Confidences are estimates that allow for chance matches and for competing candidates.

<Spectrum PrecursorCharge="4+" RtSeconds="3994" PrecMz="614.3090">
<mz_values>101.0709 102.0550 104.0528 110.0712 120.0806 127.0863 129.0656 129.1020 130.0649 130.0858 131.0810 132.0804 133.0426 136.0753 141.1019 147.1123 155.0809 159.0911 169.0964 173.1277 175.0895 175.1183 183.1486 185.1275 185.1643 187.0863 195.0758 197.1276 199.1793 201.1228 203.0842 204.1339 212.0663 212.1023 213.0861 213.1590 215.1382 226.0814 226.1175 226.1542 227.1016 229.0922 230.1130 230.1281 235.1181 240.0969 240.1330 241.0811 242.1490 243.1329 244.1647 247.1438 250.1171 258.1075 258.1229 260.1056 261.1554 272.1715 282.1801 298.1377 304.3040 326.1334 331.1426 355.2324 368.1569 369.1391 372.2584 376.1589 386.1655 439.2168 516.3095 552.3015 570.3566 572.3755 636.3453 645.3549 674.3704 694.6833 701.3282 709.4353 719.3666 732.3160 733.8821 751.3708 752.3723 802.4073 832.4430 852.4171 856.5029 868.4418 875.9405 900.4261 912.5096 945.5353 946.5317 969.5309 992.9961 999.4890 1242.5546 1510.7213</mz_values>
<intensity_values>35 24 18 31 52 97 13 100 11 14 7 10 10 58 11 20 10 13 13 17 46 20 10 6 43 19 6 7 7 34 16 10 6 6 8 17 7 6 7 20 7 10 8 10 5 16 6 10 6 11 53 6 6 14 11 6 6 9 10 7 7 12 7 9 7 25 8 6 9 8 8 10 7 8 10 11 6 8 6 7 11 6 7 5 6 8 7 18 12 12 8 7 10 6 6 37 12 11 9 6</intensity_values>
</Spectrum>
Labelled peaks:
| m/z | ion |
|---|---|
| 147.1123 | y1 |
| 244.1647 | y2 |
| 372.2584 | y3 |
| 572.3755 | y5 |
| 709.4353 | y6 |
| 856.5029 | y7 |
| 674.3704 | y11++ |
| 751.3708 | y18+++ |
| 203.0842 | b2 |
| 331.1426 | b3 |
| 701.3282 | b6 |
| 129.1020 | y1-H2O |
| 130.0858 | y1-NH3 |
| 226.1542 | y2-H2O |
| 355.2324 | y3-NH3 |
| 868.4418 | y14-H2O++ |
| 175.0895 | a2 |
| 368.1569 | int QEQ-H2O |
| 386.1655 | int QEQ |
| 101.0709 | imm(Q) |
| 102.0550 | imm(E) |
| 104.0528 | imm(M) |
| 110.0712 | imm(H) |
| 120.0806 | imm(F) |
| 136.0753 | imm(Y) |
Best hit: AMQEQLENYDFTKFHSLKPK
Estimated confidence: almost certain, 99%
Lower-ranked matches: n/a
Chemical formula: C111H168N28O33S; Mass error: +0.8 ppm; Backbone bonds with an ion: 10 of 19; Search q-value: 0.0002; Protein match: EH domain-containing protein 4 (EHD4, Q9H223); Species: Homo sapiens; Measured neutral mass: 2453.207 Da; Order taken from the database: A1-M2, E4-L6, E7-Y9, D10-K13, S16-L17

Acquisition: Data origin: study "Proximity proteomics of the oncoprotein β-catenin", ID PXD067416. Organism(s): Homo sapiens. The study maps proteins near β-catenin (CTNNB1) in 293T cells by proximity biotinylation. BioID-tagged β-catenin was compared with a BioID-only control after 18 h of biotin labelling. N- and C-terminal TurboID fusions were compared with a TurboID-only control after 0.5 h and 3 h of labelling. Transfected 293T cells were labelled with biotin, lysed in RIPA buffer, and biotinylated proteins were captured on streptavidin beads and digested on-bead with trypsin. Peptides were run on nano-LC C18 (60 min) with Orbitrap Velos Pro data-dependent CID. Recorded for this sample: strain: HEK293T; material: cells, streptavidin pull-down of biotinylated proteins; treatment: biotin; dose: 500 µM biotin; time: 3 h biotin labelling; medium: DMEM with 10% fetal bovine serum. Proteins were proteolysed with trypsin. Peptides were fragmented with HCD and the spectra were recorded on LTQ Orbitrap Velos.